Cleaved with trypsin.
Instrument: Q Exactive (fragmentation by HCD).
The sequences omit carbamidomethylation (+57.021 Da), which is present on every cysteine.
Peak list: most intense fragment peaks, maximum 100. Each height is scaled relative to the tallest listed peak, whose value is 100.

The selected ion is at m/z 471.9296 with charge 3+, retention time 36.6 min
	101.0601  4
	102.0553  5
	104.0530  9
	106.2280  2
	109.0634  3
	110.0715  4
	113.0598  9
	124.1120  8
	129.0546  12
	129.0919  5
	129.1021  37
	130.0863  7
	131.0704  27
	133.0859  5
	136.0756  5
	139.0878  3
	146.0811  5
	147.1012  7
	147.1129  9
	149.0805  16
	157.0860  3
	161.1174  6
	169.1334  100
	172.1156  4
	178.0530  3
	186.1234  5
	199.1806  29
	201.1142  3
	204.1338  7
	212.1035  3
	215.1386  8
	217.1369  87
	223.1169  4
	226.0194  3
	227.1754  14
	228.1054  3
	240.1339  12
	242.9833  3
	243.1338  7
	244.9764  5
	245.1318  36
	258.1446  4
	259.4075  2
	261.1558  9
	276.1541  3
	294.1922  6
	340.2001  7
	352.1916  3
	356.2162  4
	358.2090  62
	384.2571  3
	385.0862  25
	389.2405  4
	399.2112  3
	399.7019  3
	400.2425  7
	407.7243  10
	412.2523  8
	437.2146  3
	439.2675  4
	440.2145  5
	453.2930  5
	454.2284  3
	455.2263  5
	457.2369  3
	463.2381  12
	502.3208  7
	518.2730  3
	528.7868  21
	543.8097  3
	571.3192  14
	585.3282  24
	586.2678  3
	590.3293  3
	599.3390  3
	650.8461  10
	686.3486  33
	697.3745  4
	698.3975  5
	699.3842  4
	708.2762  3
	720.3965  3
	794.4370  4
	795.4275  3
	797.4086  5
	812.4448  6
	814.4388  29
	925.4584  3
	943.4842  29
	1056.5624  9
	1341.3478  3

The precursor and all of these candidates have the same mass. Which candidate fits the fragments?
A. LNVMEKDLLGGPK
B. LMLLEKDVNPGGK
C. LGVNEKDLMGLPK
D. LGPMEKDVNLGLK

B

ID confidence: 0.99
Identified fragments:
217.1369,a(2)+
129.1021,y(1)-H2O+
245.1318,b(2)+
686.3486,y(7)+
814.4388,y(8)+
199.1806,internal LL-CO
943.4842,y(9)+
585.3282,y(11)++
528.7868,b(9)++
571.3192,y(6)+
227.1754,internal LL
240.1339,internal EK-H2O
463.2381,y(9)-H2O++
650.8461,y(12)++
407.7243,y(8)++
1056.5624,b(9)+
147.1129,y(1)+
261.1558,y(3)+
104.0530,Imm-M
215.1386,internal LE-CO
243.1338,internal LE
204.1338,y(2)+
130.0863,y(1)-NH3+
340.2001,b(3)-H2O+
453.2930,b(4)-H2O+
186.1234,y(2)-H2O+
797.4086,y(8)-NH3+
102.0553,Imm-E
455.2263,y(5)-NH3+
258.1446,internal EK
356.2162,internal LLE
399.2112,y(8)-NH3++
212.1035,internal NP
457.2369,internal KDVN